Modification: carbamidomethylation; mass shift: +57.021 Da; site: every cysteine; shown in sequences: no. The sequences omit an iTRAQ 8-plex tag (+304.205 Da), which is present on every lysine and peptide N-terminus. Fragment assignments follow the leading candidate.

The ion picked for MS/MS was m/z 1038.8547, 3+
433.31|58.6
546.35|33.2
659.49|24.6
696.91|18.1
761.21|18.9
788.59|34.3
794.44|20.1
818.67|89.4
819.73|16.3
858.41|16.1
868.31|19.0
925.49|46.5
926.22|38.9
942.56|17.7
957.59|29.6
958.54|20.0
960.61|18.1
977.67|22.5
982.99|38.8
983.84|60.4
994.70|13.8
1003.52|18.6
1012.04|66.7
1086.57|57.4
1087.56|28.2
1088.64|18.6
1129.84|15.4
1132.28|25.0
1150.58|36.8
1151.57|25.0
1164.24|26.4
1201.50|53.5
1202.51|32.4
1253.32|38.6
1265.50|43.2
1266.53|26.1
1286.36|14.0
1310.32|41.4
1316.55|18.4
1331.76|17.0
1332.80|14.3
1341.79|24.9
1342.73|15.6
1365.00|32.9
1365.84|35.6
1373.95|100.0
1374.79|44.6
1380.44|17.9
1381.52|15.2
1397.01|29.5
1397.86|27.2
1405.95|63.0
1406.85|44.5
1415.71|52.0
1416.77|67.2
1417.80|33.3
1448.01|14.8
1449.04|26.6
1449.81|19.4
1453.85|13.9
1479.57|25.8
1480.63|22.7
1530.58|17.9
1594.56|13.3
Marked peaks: 858.41 (y7); 1150.58 (y9); 1265.50 (y10); 1380.44 (y11); 1479.57 (y12); 1594.56 (y13); 1164.24 (y17^2); 1341.79 (y20^2); 433.31 (b1); 546.35 (b2); 659.49 (b3); 788.59 (b4); 960.61 (b6); 696.91 (b7^2); 761.21 (b8^2); 818.67 (b9^2); 868.31 (b10^2); 925.49 (b11^2); 982.99 (b12^2); 1310.32 (b17^2); 1003.52 (y8-H2O); 942.56 (b6-H2O); 1151.57 (y9 M+1); 1266.53 (y10 M+1); 1381.52 (y11 M+1); 1480.63 (y12 M+1)
Best hit: QIIETAKQDVDDEYSM[+15.9949]QYSAR
P(correct): 99%
Modifications: oxidation on M16; Chemical formula: C119[13C]14H212N34[15N]2O47S; Calculated monoisotopic mass: 3113.5437 Da; Explained intensity: 38%; Backbone bonds with an ion: 13 of 20; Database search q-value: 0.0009; Order not fixed by the main ion series: T5-A6, E13-Y14, S15-Q17, Y18-R21

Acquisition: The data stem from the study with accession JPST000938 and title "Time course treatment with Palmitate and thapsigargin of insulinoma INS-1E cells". The sample was taken from Rattus rattus. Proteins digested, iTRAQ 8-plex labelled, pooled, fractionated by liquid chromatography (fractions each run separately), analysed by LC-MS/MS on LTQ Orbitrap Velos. Recorded for this sample: material: INS-1E insulinoma cells; strain: INS-1E. The digestion used trypsin. Tandem mass spectra were obtained on LTQ Orbitrap Velos by means of CID fragmentation. Fragment m/z values are accurate only to about 0.5.